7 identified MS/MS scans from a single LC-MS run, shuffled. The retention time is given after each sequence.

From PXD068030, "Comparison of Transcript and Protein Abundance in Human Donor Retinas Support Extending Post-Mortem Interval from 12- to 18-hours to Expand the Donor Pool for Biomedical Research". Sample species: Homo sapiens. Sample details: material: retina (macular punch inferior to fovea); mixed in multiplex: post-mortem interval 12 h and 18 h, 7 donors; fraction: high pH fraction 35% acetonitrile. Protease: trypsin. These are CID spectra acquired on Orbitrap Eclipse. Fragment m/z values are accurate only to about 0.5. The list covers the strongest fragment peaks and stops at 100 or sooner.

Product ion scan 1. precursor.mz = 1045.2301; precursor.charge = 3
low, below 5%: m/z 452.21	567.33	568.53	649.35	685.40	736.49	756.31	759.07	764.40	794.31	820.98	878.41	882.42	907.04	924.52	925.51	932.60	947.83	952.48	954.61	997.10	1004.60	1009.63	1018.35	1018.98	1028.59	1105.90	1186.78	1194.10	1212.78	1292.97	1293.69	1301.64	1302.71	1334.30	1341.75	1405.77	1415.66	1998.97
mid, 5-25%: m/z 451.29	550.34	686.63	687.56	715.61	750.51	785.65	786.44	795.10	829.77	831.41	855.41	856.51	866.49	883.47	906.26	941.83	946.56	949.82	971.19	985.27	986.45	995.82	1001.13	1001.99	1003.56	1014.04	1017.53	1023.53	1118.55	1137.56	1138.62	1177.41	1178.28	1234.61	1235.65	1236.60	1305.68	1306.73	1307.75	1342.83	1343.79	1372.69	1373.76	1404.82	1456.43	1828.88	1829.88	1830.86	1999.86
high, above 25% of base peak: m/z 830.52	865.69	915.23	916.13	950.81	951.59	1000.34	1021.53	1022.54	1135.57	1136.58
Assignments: y1 +K(tmtpro) 451.29; y2 +V 550.34; y3 +V 649.35; y4 +D 764.40; y5 +C(cam) 924.52; y6 +P 1021.53; y7 +N 1135.57; y8 +V 1234.61; y9 +A 1305.68; y10 +V 1404.82; b2 +(tmtpro)-YV 567.33; b9 1301.64; b10 +A 1372.69; b11++ +G 715.61; b14++ +SAA 829.77; b15++ +A 865.69; b16 +V 1828.88; b16++ 915.23; b17++ +A 950.81; b18 +V 1998.97; b18++ 1000.34; y6-H2O 1003.56; y7-NH3 1118.55; b13-H2O++ 785.65; b15-H2O++ 856.51; y1 M+1 452.21; y6 M+1 1022.54; y7 M+1 1136.58; b9 M+1 1302.71; y9 M+1 1306.73; y10 M+1 1405.77
First choice: (tmtpro)-YVSFLAGC(cam)VAGSAAAVAVNPC(cam)DVVK(tmtpro) (confidence 99%)
Elution time: 97.1 minutes

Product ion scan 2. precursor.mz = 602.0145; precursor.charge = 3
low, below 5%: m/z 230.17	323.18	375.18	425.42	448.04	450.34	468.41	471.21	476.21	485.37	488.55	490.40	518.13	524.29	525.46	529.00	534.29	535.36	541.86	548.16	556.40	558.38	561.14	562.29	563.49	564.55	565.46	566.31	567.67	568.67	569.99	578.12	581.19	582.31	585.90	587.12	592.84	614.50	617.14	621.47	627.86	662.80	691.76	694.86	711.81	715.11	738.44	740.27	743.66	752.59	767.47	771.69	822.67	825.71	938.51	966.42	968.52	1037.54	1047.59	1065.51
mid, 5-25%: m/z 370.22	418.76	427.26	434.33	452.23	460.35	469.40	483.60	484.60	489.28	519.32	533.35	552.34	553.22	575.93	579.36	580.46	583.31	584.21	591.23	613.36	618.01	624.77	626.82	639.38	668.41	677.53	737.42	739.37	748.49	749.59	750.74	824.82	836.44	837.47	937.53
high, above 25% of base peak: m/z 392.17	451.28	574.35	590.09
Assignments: y1 +K(tmtpro) 451.28; y2 +Q 579.36; y3 +C(cam) 739.37; y3++ 370.22; y5 +TQ 968.52; y5++ 484.60; y8++ +ALV 626.82; b4 737.42; b5 +V 836.44; b5++ 418.76; b6 +T 937.53; b6++ 469.40; b7 +Q 1065.51; b8++ +C(cam) 613.36; y2 M+1 580.46; b4 M+1 738.44; y3 M+1 740.27; b5 M+1 837.47; b6 M+1 938.51
First choice: (tmtpro)-FTALVTQC(cam)QK(tmtpro) (confidence 99%)
Elution time: 62.3 minutes

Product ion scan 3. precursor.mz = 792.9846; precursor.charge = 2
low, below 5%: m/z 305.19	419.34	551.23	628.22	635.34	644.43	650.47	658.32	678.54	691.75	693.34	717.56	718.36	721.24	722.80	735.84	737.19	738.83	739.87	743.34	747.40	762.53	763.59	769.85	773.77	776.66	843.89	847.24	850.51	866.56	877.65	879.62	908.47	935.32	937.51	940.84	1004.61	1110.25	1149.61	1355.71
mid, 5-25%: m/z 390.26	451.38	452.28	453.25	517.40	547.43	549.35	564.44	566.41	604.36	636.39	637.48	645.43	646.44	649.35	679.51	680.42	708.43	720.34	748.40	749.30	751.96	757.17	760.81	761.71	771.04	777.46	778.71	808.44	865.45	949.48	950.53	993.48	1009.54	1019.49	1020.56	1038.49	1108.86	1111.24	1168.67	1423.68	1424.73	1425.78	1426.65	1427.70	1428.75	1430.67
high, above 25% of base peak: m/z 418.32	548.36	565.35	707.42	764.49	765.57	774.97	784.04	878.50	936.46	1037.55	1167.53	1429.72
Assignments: y1 +K(tmtpro) 451.38; y2 +P 548.36; y3 +T 649.35; y4 +A 720.34; y5 +G 777.46; y6 +T 878.50; y7 +A 949.48; y8 +A 1020.56; y9 +F 1167.53; b1 +(tmtpro)-I 418.32; b2 +F 565.35; b3 +A 636.39; b4 +A 707.42; b5 +T 808.44; b6 +G 865.45; b7 +A 936.46; b8 +T 1037.55; y9-H2O 1149.61; b2-H2O 547.43; b8-H2O 1019.49; a1 390.26; a4 679.51; a8 1009.54; parent-H2O++ 784.04; b1 M+1 419.34; y2 M+1 549.35; b3 M+1 637.48; y3 M+1 650.47; b4 M+1 708.43; y4 M+1 721.24; b6 M+1 866.56; y6 M+1 879.62; b7 M+1 937.51; y7 M+1 950.53; b8 M+1 1038.49; y9 M+1 1168.67
First choice: (tmtpro)-IFAATGATPK(tmtpro) (confidence 99%)
Elution time: 57.8 minutes

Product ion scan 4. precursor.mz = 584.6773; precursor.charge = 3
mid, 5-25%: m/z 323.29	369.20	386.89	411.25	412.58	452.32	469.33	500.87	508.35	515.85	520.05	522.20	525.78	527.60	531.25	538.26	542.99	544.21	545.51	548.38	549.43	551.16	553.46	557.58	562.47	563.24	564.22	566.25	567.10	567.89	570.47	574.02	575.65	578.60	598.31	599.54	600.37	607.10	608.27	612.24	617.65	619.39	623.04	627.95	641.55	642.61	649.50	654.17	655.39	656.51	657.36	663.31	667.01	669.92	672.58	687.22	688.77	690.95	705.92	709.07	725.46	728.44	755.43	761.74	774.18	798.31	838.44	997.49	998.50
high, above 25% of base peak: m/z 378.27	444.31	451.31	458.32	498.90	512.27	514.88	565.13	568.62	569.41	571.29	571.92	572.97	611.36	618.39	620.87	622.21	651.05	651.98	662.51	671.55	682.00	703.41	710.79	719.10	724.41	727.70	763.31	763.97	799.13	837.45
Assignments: y4 411.25; y5 +T 512.27; y7 +LV 724.41; y8 +L 837.45; y9 +C(cam) 997.49; b2 +(tmtpro)-LL 531.25; b3 +S 618.39; b4 +H 755.43; b5++ +C(cam) 458.32; b6++ +L 514.88; b7++ +L 571.29; b8++ +V 620.87; b9++ +T 671.55; b11++ +LA 763.31; b12++ +A 799.13; y6 or y11++ 611.36; b3 M+1 619.39; y7 M+1 725.46; y8 M+1 838.44; y9 M+1 998.50
First choice: (tmtpro)-LLSHC(cam)LLVTLAAH (confidence 99%)
Elution time: 79.5 minutes

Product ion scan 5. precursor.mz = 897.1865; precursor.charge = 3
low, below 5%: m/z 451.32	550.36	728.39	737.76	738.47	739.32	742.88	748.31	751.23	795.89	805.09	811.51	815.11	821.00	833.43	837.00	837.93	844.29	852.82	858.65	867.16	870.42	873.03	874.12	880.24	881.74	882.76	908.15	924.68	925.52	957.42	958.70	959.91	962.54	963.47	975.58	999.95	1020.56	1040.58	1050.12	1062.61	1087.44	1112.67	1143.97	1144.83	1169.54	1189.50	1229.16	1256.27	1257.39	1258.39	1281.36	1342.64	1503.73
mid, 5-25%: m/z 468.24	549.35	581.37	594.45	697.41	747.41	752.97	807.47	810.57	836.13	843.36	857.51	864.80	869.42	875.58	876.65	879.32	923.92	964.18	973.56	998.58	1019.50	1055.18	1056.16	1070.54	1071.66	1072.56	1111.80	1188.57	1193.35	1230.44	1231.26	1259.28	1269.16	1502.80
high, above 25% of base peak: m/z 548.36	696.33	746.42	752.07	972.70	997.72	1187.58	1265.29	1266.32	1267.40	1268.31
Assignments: y1 +K(tmtpro) 451.32; y2 +P 548.36; y4 +PT 746.42; y5 +E 875.58; y6 +S 962.54; y7 +G 1019.50; y9 +PA 1187.58; y9++ 594.45; y10++ +K(tmtpro) 810.57; y11++ +L 867.16; y14++ +FGG 997.72; y15++ +D 1055.18; y16++ +I 1111.80; b1 +(tmtpro)-Y 468.24; b2 +I 581.37; b3 +D 696.33; b4 +F 843.36; b6 +GG 957.42; b7 +L 1070.54; b8 +K(tmtpro) 1502.80; b8++ 752.07; b10++ +PA 836.13; b11++ +G 864.80; b13++ +SE 972.70; b15++ +PT 1071.66; y4-H2O 728.39; y2 M+1 549.35; b3 M+1 697.41; y4 M+1 747.41; b4 M+1 844.29; y5 M+1 876.65; y7 M+1 1020.56; y9 M+1 1188.57; b8 M+1 1503.73
First choice: (tmtpro)-YIDFGGLK(tmtpro)PAGSEPTPK(tmtpro) (confidence 99%)
Elution time: 68.3 minutes

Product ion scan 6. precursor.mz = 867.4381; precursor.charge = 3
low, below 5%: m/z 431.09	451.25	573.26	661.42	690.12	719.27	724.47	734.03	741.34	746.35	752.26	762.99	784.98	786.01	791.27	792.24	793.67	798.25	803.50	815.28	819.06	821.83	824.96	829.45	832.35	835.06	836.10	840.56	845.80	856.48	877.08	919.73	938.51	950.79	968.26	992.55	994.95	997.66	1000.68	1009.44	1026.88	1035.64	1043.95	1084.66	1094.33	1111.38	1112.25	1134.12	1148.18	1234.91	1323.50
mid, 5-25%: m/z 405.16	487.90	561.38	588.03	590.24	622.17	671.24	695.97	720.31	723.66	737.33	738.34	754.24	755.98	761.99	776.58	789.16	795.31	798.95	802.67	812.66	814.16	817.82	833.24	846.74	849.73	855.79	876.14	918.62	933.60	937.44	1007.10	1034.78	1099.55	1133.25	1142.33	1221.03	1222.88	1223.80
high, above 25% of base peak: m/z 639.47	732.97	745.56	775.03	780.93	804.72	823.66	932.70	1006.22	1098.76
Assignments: y5 405.16; y7 +GQ 590.24; y8 +F 737.33; y13 1323.50; y15++ +FR 814.16; b11++ 745.56; b12++ +N 802.67; b13++ +F 876.14; b14++ +I 932.70; b15++ +F 1006.22; b16++ +G 1034.78; b17++ +Q 1098.76; b17+++ 732.97; b18++ +S 1142.33; b18+++ 761.99; b19+++ +G 780.93; b20+++ +A 804.72; b21+++ +G 823.66; b18-H2O++ 1133.25; y8 M+1 738.34
First choice: (tmtpro)-SGAFGHLFRPDNFIFGQSGAGN (confidence 99%)
Elution time: 84.9 minutes

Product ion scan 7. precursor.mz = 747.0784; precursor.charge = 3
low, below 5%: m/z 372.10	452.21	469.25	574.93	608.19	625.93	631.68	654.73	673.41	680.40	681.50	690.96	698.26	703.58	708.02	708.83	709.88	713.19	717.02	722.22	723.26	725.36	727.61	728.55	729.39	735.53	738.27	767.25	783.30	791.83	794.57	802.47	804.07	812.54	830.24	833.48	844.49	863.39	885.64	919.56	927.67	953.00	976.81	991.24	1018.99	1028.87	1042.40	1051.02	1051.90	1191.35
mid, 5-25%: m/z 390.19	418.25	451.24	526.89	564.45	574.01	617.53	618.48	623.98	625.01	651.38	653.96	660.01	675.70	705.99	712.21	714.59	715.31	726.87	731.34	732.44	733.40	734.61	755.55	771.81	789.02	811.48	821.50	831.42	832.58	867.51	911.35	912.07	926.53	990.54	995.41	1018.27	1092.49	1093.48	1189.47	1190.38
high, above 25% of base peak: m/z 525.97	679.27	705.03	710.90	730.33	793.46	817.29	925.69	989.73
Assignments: y3 +QGW 390.19; y6 +PGW 730.33; y7 +T 831.42; y9 +TC(cam) 1092.49; y10 +P 1189.47; y13++ +SIK(tmtpro) 911.35; b1 +(tmtpro)-I 418.25; b4++ +SIK(tmtpro) 525.97; b6++ +PT 625.01; b7++ +C(cam) 705.03; b8++ +T 755.55; b10++ +PG 832.58; b11++ +W 925.69; b12++ +Q 989.73; b13++ +G 1018.27; y6 M+1 731.34; y10 M+1 1190.38
First choice: (tmtpro)-ISIK(tmtpro)PTC(cam)TPGWQGW (confidence 99%)
Elution time: 80.9 minutes